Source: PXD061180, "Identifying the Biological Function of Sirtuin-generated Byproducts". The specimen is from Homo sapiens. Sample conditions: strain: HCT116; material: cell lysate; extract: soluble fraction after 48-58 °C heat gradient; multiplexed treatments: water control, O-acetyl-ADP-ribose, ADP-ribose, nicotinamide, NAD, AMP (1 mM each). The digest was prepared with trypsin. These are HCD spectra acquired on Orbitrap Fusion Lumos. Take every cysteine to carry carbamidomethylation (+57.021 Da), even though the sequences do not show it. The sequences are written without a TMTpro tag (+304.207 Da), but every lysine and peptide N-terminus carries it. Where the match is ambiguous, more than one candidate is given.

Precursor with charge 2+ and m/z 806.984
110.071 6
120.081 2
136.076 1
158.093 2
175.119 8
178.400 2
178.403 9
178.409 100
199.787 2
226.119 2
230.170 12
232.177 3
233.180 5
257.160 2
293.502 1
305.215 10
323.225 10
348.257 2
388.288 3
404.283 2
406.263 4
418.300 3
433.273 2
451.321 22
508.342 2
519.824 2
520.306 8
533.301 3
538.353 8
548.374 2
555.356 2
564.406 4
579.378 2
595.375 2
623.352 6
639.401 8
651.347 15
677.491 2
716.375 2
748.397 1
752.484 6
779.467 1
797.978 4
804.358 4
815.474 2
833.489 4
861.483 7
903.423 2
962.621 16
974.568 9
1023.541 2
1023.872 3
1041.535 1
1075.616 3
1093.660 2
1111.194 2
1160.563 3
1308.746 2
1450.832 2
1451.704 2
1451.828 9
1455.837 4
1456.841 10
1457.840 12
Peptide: TNMPIITSK
Confidence: 99%
Modified residues: only the fixed ones
Intensity explained: 34%
Residues the ladder does not order: none
Marked peaks: 451.321 = y1; 962.621 = y6; 651.347 = b3; 305.215 = intact tag; 974.568 = b6; 639.401 = y3; 520.306 = b2; 538.353 = y2; 861.483 = b5; 752.484 = y4; 623.352 = a3; 797.978 = parent-H2O^2; 833.489 = a5; 406.263 = b1; 1075.616 = b7; 1093.660 = y7; 748.397 = b4